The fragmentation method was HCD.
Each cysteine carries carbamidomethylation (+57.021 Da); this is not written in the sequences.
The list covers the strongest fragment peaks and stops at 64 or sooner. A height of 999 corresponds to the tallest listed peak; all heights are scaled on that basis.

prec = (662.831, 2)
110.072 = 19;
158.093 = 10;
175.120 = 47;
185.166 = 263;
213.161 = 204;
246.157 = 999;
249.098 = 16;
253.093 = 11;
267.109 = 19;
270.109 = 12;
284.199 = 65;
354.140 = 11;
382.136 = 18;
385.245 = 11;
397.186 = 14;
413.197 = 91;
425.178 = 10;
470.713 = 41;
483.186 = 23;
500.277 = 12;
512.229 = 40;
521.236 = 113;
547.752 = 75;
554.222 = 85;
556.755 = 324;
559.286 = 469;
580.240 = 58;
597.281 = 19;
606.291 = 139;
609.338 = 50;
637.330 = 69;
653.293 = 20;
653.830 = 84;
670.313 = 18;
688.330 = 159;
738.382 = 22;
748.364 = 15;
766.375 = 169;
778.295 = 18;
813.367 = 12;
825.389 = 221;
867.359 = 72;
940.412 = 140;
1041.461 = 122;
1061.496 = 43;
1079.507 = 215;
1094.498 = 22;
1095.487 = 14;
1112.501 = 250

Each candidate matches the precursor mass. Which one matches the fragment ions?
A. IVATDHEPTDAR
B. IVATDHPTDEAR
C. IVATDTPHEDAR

It is A, IVATDHEPTDAR. b and y ions that find a matching peak: 20 for A, 18 for B and 16 for C.

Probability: 0.99
Fragment ions:
- 110.072: H immonium
- 158.093: y1-NH3
- 175.120: y1
- 185.166: a2
- 213.161: b2
- 246.157: y2
- 249.098: internal HE-H2O
- 253.093: internal DH
- 267.109: internal HE
- 284.199: b3
- 354.140: internal TDH
- 382.136: internal DHE
- 385.245: b4
- 413.197: y7^2+
- 425.178: internal ATDH
- 470.713: y8^2+
- 483.186: internal TDHE
- 500.277: b5
- 512.229: y9-H2O^2+
- 521.236: y9^2+
- 547.752: y10-H2O^2+
- 556.755: y10^2+
- 559.286: y5
- 597.281: y11-H2O^2+
- 606.291: y11^2+
- 609.338: a6
- 637.330: b6
- 653.830: precursor-H2O^2+
- 670.313: y6-H2O
- 688.330: y6
- 738.382: a7
- 748.364: b7-H2O
- 766.375: b7
- 825.389: y7
- 940.412: y8
- 1041.461: y9
- 1061.496: b10-H2O
- 1079.507: b10
- 1094.498: y10-H2O
- 1112.501: y10